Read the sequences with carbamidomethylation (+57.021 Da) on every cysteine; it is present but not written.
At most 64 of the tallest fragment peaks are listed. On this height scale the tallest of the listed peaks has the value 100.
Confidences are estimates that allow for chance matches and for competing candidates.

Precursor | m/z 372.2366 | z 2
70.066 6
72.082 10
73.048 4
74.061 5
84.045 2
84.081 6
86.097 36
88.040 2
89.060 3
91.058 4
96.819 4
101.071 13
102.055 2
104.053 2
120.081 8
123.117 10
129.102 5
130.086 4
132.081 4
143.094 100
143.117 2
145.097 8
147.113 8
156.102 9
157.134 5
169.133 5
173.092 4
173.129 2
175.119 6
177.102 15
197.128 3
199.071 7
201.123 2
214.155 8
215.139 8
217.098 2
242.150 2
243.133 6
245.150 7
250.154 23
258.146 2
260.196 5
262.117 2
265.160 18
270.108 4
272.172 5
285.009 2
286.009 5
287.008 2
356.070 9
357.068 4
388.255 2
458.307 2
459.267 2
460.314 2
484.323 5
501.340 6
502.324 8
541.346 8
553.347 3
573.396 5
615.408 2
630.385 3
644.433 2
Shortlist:
1. LELAGIK	0.70
2. another sequence or form	0.30
Precursor neutral mass: 742.459 Da
Fragment assignments:
70.066 6 none
72.082 10 none
73.048 4 none
74.061 5 none
84.045 2 imm(E-18)
84.081 6 imm(K-17)
86.097 36 imm(L/I)
88.040 2 none
89.060 3 none
91.058 4 none
96.819 4 none
101.071 13 none
102.055 2 imm(E)
104.053 2 none
120.081 8 none
123.117 10 none
129.102 5 y1-18
130.086 4 y1-17
132.081 4 none
143.094 100 none
143.117 2 none
145.097 8 none
147.113 8 y1
156.102 9 none
157.134 5 none
169.133 5 none
173.092 4 none
173.129 2 none
175.119 6 none
177.102 15 none
197.128 3 none
199.071 7 none
201.123 2 none
214.155 8 none
215.139 8 a2
217.098 2 none
242.150 2 none
243.133 6 b2
245.150 7 none
250.154 23 none
258.146 2 none
260.196 5 y2
262.117 2 none
265.160 18 none
270.108 4 none
272.172 5 none
285.009 2 none
286.009 5 none
287.008 2 none
356.070 9 none
357.068 4 none
388.255 2 y4
458.307 2 none
459.267 2 none
460.314 2 none
484.323 5 none
501.340 6 y5
502.324 8 none
541.346 8 none
553.347 3 none
573.396 5 none
615.408 2 none
630.385 3 y6
644.433 2 none

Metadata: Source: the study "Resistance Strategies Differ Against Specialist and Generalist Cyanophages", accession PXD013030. The sample: organism: Synechococcus; treatment: uninfected. The digest was prepared with trypsin. Instrument: Q Exactive, HCD.